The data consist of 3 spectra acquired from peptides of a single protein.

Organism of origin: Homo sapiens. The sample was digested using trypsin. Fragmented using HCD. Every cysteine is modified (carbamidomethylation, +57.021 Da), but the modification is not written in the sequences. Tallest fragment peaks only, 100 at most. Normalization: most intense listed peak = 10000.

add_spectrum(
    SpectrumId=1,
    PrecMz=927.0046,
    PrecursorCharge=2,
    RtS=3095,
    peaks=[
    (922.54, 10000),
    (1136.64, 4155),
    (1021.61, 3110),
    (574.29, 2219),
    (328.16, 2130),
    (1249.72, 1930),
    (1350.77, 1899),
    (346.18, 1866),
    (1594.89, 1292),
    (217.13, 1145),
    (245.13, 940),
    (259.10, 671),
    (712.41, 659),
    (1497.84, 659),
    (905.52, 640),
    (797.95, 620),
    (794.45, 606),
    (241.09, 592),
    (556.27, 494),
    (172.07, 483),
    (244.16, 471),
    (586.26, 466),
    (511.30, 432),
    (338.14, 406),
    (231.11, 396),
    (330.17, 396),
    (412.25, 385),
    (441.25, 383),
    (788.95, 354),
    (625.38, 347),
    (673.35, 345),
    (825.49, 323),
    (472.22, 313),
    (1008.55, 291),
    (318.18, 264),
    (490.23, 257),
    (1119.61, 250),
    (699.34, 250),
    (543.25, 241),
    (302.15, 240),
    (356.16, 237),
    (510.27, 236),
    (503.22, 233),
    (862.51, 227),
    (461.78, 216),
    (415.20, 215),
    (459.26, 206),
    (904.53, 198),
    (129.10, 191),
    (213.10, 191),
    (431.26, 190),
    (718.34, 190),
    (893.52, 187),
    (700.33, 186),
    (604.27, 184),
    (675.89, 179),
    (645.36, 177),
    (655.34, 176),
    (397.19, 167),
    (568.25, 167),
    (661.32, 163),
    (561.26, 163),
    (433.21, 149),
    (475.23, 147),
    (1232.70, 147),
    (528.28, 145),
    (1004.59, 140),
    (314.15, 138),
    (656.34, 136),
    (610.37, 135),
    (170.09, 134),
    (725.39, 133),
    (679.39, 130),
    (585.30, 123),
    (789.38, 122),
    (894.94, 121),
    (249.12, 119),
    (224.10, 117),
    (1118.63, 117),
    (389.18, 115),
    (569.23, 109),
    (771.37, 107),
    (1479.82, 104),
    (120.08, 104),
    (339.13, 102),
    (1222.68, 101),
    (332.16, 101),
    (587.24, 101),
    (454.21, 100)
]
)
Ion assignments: 244.16 (y_2); 412.25 (y_4); 625.38 (y_6); 712.41 (y_7); 825.49 (y_8); 922.54 (y_9); 461.78 (y_9 2+); 1021.61 (y_10); 1136.64 (y_11); 1249.72 (y_12); 1350.77 (y_13); 675.89 (y_13 2+); 1497.84 (y_14); 1594.89 (y_15); 797.95 (y_15 2+); 172.07 (b_2); 259.10 (b_3); 356.16 (b_4); 503.22 (b_5); 604.27 (b_6); 129.10 (y_1-H2O); 904.53 (y_9-H2O); 905.52 (y_9-NH3); 1004.59 (y_10-NH3); 1118.63 (y_11-H2O); 1119.61 (y_11-NH3); 1232.70 (y_12-NH3); 1479.82 (y_14-H2O); 788.95 (y_15-H2O 2+); 241.09 (b_3-H2O); 338.14 (b_4-H2O); 586.26 (b_6-H2O); 699.34 (b_7-H2O); 231.11 (a_3); 475.23 (a_5); 217.13 (internal-PF-CO); 245.13 (internal-PF); 249.12 (internal-FT); 314.15 (internal-SPF-H2O); 328.16 (internal-PFT-H2O); 330.17 (internal-TID); 332.16 (internal-SPF); 346.18 (internal-PFT); 389.18 (internal-GSPF); 433.21 (internal-SPFT); 459.26 (internal-PFTI); 511.30 (internal-PISGR); 574.29 (internal-PFTID); 673.35 (internal-PFTIDV); 120.08 (imm(F))
Possible identities:
#1 [Carbamyl]-AGSPFTIDVPISGRPAPK, 99%

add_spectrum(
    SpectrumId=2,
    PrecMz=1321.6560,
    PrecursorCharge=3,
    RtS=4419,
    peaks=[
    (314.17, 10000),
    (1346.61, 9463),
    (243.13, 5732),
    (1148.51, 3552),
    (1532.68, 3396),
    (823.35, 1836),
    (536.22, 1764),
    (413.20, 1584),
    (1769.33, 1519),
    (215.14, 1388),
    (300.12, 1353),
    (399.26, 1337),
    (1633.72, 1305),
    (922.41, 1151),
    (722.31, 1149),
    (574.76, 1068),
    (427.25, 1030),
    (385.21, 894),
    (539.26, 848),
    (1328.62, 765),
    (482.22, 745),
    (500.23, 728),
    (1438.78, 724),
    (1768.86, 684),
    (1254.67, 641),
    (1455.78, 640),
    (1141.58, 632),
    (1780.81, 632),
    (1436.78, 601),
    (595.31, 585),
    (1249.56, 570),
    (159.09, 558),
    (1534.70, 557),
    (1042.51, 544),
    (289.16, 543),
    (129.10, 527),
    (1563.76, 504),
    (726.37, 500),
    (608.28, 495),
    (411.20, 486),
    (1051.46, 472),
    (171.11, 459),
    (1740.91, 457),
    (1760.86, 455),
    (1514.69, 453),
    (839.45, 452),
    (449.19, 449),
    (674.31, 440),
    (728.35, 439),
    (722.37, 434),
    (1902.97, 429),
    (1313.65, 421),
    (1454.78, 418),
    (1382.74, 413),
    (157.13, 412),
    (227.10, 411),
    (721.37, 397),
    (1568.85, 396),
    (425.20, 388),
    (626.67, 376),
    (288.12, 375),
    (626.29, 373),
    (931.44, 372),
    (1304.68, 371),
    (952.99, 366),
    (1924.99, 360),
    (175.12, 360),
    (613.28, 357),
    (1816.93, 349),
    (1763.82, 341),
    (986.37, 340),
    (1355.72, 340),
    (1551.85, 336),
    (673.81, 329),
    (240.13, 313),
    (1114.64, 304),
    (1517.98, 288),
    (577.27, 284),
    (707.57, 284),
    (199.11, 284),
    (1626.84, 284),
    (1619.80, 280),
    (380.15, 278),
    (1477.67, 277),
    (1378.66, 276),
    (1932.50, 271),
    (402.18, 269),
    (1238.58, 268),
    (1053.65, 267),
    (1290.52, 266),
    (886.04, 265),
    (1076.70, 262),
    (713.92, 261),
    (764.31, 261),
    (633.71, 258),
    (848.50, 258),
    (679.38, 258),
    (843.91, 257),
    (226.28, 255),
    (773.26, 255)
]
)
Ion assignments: 175.12 (y_1); 289.16 (y_3); 449.19 (y_4); 536.22 (y_5); 722.31 (y_6); 823.35 (y_7); 922.41 (y_8); 1051.46 (y_9); 1148.51 (y_10); 574.76 (y_10 2+); 1249.56 (y_11); 1346.61 (y_12); 673.81 (y_12 2+); 1532.68 (y_14); 1633.72 (y_15); 1780.81 (y_16); 243.13 (b_2); 314.17 (b_3); 427.25 (b_4); 726.37 (b_7); 839.45 (b_8); 1328.62 (y_12-H2O); 215.14 (a_2); 399.26 (a_4); 171.11 (internal-VA); 199.11 (internal-PT); 227.10 (internal-EP); 288.12 (internal-TGE); 300.12 (internal-PSD); 402.18 (internal-VACA); 413.20 (internal-LPSD); 425.20 (internal-EPTP); 500.23 (internal-PSDIS); 159.09 (imm(W)); 674.31 (y_12 2+ 13C)
Possible identities:
#1 IEALPSDISIDEGKVLTVACAFTGEPTPEVTWSCGGR, 99%

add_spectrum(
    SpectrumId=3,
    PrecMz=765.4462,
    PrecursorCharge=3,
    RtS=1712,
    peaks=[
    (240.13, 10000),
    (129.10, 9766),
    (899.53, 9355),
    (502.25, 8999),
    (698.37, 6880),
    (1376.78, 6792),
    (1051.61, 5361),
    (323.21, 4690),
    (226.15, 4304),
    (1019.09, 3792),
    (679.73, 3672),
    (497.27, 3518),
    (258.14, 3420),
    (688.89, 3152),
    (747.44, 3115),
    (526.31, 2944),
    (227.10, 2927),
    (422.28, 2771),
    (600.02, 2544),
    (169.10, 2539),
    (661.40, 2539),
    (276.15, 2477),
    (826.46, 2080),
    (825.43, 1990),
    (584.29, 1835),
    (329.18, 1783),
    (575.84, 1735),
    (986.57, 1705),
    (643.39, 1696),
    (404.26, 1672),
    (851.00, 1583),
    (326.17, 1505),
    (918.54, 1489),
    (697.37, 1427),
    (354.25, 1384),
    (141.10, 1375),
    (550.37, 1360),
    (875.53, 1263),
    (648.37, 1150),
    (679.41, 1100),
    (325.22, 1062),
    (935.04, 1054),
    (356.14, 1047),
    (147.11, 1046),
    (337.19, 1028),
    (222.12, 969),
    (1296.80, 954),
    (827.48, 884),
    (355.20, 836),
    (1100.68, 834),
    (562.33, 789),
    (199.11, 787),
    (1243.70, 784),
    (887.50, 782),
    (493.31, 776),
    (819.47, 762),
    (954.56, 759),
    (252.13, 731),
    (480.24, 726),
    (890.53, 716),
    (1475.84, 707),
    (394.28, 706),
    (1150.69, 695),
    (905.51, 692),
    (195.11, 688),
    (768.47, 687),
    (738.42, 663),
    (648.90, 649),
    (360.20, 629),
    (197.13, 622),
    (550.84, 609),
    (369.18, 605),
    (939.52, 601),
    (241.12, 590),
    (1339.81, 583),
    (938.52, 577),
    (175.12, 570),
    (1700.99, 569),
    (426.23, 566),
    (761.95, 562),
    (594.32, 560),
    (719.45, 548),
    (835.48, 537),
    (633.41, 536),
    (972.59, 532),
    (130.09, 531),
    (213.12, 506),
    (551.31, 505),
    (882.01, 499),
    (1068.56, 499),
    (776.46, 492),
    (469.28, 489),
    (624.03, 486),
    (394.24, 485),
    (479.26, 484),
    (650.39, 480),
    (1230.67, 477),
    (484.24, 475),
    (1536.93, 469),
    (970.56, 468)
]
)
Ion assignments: 147.11 (y_1); 276.15 (y_2); 502.25 (y_4); 698.37 (y_6); 826.46 (y_7); 954.56 (y_8); 1051.61 (y_9); 526.31 (y_9 2+); 1150.69 (y_10); 575.84 (y_10 2+); 1376.78 (y_12); 688.89 (y_12 2+); 1475.84 (y_13); 738.42 (y_13 2+); 1700.99 (y_15); 851.00 (y_15 2+); 899.53 (y_16 2+); 935.04 (y_17 2+); 970.56 (y_18 2+); 1019.09 (y_19 2+); 679.73 (y_19 3+); 258.14 (b_2); 355.20 (b_3); 426.23 (b_4); 497.27 (b_5); 594.32 (b_6); 819.47 (b_8); 918.54 (b_9); 1243.70 (b_12); 129.10 (y_1-H2O); 130.09 (y_1-NH3); 484.24 (y_4-H2O); 584.29 (y_5-NH3); 240.13 (b_2-H2O); 241.12 (b_2-NH3); 337.19 (b_3-H2O); 169.10 (b_3-H2O 2+); 479.26 (b_5-H2O); 480.24 (b_5-NH3); 469.28 (a_5); 195.11 (internal-PP); 197.13 (internal-VP); 199.11 (internal-EP-CO); 226.15 (internal-PK); 227.10 (internal-EP); 323.21 (internal-PPK); 325.22 (internal-PKV); 326.17 (internal-VPE); 354.25 (internal-PKK); 356.14 (internal-PEE); 369.18 (internal-EPAA); 394.24 (internal-APPK); 422.28 (internal-PPKV); 550.37 (internal-PKKPV); 551.31 (internal-PKVPE); 562.33 (internal-PAAPPK); 648.37 (internal-PPKVPE); 650.39 (internal-PKVPEV); 679.41 (internal-PEVPKK)
Possible identities:
#1 KEPAAPPKVPEVPKKPVPEEK, 99%

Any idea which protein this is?
Titin (TTN, Q8WZ42).